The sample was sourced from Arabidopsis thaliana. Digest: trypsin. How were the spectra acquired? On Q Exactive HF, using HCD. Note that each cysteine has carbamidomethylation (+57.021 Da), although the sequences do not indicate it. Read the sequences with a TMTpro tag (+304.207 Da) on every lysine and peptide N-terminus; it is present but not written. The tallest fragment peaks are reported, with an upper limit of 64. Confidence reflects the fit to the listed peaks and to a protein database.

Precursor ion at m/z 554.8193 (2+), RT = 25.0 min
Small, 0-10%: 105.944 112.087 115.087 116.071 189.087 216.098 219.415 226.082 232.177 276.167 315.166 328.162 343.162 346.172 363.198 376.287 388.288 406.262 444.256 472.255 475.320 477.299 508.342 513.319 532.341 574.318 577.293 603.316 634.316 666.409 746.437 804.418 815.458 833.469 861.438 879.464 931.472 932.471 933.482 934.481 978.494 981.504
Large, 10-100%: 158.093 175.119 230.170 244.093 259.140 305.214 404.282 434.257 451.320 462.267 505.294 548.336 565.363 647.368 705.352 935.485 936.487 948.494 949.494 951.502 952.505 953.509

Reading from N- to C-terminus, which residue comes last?
R, that is, arginine.

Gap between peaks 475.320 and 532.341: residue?
Peak-to-peak difference 57.021; matches glycine (G), residue mass 57.021.

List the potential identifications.
1. VAGDVSTR [firm, 99%]

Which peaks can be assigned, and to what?
462.267: y4
647.368: b4
175.119: y1
305.214: intact tag
404.282: b1
244.093: int AGD
158.093: y1-NH3
705.352: y7
259.140: y2-NH3
346.172: y3-NH3
363.198: y3
746.437: b5
376.287: a1
343.162: int AGDV
276.167: y2
112.087: imm. R-NH3
475.320: b2
444.256: y4-H2O
634.316: y6
833.469: b6
532.341: b3
815.458: b6-H2O
577.293: y5

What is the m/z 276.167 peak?
The ion y2 accounts for m/z 276.167: the last 2 residues (TR), charge 1+.

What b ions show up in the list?
b1, b2, b3, b4, b5 and b6.

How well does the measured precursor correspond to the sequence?
The m/z calculates to 554.8177, so the error is +2.9 ppm.

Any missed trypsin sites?
Missed sites: 0.